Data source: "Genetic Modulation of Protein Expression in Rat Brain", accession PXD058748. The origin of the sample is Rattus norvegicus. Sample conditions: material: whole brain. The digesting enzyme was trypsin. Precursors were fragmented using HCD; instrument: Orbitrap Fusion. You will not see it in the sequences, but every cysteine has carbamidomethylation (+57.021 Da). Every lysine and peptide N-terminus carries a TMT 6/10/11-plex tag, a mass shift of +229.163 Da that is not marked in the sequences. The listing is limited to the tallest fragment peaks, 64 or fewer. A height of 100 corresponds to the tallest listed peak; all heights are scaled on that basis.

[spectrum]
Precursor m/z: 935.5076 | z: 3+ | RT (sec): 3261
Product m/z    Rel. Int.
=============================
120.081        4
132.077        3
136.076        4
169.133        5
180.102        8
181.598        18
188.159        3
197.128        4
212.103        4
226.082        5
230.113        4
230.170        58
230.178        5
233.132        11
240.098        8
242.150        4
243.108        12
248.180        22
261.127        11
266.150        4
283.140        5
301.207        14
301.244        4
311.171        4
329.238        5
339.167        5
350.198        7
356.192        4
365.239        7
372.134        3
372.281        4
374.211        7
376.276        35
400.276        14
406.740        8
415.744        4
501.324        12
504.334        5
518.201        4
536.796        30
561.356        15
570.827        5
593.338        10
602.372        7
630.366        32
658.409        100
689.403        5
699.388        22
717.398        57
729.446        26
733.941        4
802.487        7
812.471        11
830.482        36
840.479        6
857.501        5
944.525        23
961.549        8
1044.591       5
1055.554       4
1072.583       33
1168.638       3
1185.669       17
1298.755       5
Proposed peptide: AVTESINQLIM[Oxidation]LCTQQAPGQK
Confidence: 0.99
Mods: oxidation on M11 | Monoisotopic mass: 2803.4978 Da | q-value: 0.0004 | Neutral mass: 2803.501 Da
Assignments: 376.276 [y1 +K]; 504.334 [y2 +Q]; 561.356 [y3 +G]; 658.409 [y4 +P]; 729.446 [y5 +A]; 857.501 [y6 +Q]; 301.207 [b1 +A]; 400.276 [b2 +V]; 501.324 [b3 +T]; 630.366 [b4 +E]; 717.398 [b5 +S]; 830.482 [b6 +I]; 944.525 [b7 +N]; 1072.583 [b8 +Q]; 1185.669 [b9 +L]; 1298.755 [b10 +I]; 840.479 [y6-NH3]; 699.388 [b5-H2O]; 812.471 [b6-H2O]; 1055.554 [b8-NH3]; 1168.638 [b9-NH3]; 372.281 [a2]; 602.372 [a4]; 689.403 [a5]; 802.487 [a6]; 1044.591 [a8]; 212.103 [internal TQ-H2O]; 230.113 [internal TQ]; 233.132 [internal IM[Oxidation]-CO]; 242.150 [internal QL]; 243.108 [internal NQ]; 261.127 [internal IM[Oxidation]]; 283.140 [internal PGQ]; 356.192 [internal INQ]; 374.211 [internal LIM[Oxidation]]; 518.201 [internal CTQQ]; 230.170 [cleaved tag]